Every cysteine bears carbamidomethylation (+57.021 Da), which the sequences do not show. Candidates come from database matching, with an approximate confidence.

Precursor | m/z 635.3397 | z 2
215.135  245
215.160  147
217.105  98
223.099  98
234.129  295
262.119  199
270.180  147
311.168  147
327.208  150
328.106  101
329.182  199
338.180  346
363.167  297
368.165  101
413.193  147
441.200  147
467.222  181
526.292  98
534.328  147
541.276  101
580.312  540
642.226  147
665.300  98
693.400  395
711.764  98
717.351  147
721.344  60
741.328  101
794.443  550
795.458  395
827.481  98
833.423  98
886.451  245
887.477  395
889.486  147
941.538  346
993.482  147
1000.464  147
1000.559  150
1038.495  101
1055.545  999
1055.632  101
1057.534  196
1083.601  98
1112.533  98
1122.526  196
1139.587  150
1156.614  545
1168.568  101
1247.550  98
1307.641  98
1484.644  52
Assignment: ITNFTLIEYR
Posterior probability: 90%
Elemental formula: C59H92N14O17; Neutral mass: 1268.665 Da
Labelled peaks:
215.135,b2
262.119,internal-NF
311.168,b3-18
329.182,b3
338.180,y2
363.167,internal-TNF
467.222,y3
580.312,y4
693.400,y5
794.443,y6
1055.545,y8
1139.587,y9-17
1156.614,y9

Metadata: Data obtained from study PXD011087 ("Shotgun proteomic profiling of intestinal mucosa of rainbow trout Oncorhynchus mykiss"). Species sampled: Oncorhynchus mykiss. Experimental condition: material: posterior intestinal mucosa; treatment: Yersinia ruckeri biotype 2 (A7959-11) bath exposure; time: 3 days post exposure; extract: FASP tryptic digest. Protease used: trypsin. Tandem mass spectra were obtained on TripleTOF 5600.